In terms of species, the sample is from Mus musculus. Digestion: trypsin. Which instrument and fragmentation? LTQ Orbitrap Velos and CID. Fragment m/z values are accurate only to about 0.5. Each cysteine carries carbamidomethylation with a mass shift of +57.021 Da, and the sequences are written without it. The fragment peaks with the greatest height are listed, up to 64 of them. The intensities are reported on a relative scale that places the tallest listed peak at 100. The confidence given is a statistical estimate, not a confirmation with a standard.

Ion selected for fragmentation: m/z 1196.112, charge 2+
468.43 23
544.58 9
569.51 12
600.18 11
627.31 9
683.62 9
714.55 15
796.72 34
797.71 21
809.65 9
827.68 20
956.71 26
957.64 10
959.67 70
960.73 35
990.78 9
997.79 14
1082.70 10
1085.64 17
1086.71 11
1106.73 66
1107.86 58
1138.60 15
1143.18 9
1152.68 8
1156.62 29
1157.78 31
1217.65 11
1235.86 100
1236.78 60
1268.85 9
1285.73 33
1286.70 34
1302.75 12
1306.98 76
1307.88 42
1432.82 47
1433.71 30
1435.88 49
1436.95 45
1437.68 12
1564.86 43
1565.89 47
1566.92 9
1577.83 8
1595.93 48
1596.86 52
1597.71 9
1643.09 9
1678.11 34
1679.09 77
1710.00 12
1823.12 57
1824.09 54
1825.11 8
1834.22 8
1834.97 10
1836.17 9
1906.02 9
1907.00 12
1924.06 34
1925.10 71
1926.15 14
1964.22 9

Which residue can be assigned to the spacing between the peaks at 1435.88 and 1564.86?
Observed difference: 128.98. Matching residue: glutamate (E). Residue mass: 129.04.

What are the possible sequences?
{"DLAEEGVLEEAEFYNITSLIK(+8.01)": "secure, 99%"}

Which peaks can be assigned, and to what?
y4 (468.43) | y5 (569.51) | b7 (714.55) | y7 (796.72) | y7 isotope (797.71) | b8-H2O (809.65) | b8 (827.68) | b9 (956.71) | b9 isotope (957.64) | y8 (959.67) | y8 isotope (960.73) | b10 (1085.64) | b10 isotope (1086.71) | y9 (1106.73) | y9 isotope (1107.86) | b11-H2O (1138.60) | b11 (1156.62) | y10 (1235.86) | y10 isotope (1236.78) | b12 (1285.73) | y11 (1306.98) | y11 isotope (1307.88) | b13 (1432.82) | b13 isotope (1433.71) | y12 (1435.88) | y12 isotope (1436.95) | y13 (1564.86) | y13 isotope (1565.89) | b14-H2O (1577.83) | b14 (1595.93) | b14 isotope (1596.86) | y14 (1678.11) | b15 (1710.00) | b16 (1823.12) | b16 isotope (1824.09) | y16 (1834.22) | b17-H2O (1906.02) | b17-NH3 (1907.00) | b17 (1924.06)

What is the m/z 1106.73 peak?
Identity of m/z 1106.73: y9 - the last 9 residues (FYNITSLIK), charge 1+.

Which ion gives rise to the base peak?
Identity of m/z 1235.86: y10 - the last 10 residues (EFYNITSLIK), charge 1+.

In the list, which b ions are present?
b7, b8, b9, b10, b11, b12, b13, b14, b15, b16 and b17.

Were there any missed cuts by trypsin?
None present.